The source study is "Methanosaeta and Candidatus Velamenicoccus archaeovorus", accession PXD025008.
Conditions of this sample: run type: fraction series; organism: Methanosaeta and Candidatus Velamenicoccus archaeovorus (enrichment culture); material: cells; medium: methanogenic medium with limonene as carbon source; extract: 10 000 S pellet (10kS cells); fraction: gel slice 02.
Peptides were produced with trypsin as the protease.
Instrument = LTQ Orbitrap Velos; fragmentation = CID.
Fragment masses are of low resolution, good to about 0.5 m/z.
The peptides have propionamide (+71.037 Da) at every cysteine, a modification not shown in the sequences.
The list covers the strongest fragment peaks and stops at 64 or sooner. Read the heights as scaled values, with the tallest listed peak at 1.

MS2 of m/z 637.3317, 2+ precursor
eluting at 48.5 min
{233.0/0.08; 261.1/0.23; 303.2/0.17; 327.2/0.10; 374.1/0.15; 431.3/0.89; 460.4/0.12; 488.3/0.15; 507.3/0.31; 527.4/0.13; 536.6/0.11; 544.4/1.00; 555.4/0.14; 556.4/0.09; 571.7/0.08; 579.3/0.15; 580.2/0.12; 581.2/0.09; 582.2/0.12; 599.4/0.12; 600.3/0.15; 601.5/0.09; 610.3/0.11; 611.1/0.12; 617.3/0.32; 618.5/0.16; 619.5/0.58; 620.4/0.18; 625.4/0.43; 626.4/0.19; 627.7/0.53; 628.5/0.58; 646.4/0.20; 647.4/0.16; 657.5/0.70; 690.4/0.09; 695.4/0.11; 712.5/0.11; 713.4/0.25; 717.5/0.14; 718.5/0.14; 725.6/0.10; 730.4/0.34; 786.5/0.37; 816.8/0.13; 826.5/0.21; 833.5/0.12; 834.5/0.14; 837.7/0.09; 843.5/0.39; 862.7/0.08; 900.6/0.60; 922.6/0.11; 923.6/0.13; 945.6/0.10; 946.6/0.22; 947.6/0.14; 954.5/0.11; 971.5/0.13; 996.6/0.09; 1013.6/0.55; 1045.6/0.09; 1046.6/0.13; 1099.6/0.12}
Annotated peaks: y(2) +QR (303.2); y(3) +Q (431.3); y(4) +I (544.4); y(5) +I (657.5); y(6) +E (786.5); y(7) +N (900.6); y(8) +L (1013.6); y(8)++ (507.3); b(2) +ME (261.1); b(3) +L (374.1); b(4) +N (488.3); b(5) +E (617.3); b(6) +I (730.4); b(7) +I (843.5); b(8) +Q (971.5); b(9) +Q (1099.6); y(4)-NH3 (527.4); y(8)-NH3 (996.6); b(5)-NH3 (600.3); b(6)-H2O (712.5); b(6)-NH3 (713.4); b(7)-NH3 (826.5); b(8)-NH3 (954.5); a(4) (460.4); prec-H2O++ (628.5); b(5) M+1 (618.5)
Proposed peptide: MELNEIIQQR (0.99)
Chemical formula: C53H92N16O18S
Bonds covered: 8 of 9
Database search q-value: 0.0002
Measured neutral mass: 1272.649 Da
Residues the ladder does not order: M1-E2